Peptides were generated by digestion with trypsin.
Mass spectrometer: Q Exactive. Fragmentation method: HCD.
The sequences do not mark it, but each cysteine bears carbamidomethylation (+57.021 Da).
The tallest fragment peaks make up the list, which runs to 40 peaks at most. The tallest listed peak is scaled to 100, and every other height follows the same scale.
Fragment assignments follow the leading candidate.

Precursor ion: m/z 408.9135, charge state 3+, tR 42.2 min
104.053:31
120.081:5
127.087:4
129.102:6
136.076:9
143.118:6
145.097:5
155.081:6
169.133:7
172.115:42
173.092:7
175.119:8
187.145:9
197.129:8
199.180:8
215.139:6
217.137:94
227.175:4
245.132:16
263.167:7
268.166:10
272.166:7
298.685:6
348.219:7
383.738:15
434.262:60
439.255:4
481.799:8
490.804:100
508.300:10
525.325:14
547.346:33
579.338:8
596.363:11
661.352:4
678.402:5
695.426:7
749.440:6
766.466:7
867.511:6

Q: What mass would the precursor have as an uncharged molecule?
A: It comes to 1223.719 Da, via (m/z − 1.00728) × 3.

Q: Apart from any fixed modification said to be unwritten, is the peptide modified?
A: Modifications to report: none.

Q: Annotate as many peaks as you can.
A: 104.053 immonium M; 145.097 int(TA-CO); 155.081 int(TA-H2O); 173.092 int(TA); 175.119 y1; 187.145 int(LT-CO); 197.129 int(LT-H2O); 199.180 int(LL-CO); 215.139 int(LT); 217.137 a2; 227.175 int(LL); 245.132 b2; 263.167 y4(2+); 268.166 int(VAP); 298.685 y5(2+); 348.219 y6(2+); 383.738 y7(2+); 434.262 y8(2+); 481.799 y9-H2O(2+); 490.804 y9(2+); 508.300 y4-NH3; 525.325 y4; 547.346 y10(2+); 579.338 y5-NH3; 596.363 y5; 678.402 y6-NH3; 695.426 y6; 749.440 y7-NH3; 766.466 y7; 867.511 y8

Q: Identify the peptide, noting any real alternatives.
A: MLLTAVAPRPR
Probability: 99%
Close rivals: none close

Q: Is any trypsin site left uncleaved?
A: No missed cleavages.

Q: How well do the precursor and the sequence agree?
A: Theoretical m/z = 408.9130, thus error = +1.2 ppm.

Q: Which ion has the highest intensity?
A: Assignment for m/z 490.804: y9(2+), i.e. the last 9 residues (LTAVAPRPR), charge 2+.

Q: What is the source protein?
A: Sterol carrier protein 2 (SCP2, A0ABI7ZBT2), residues 1 to 11.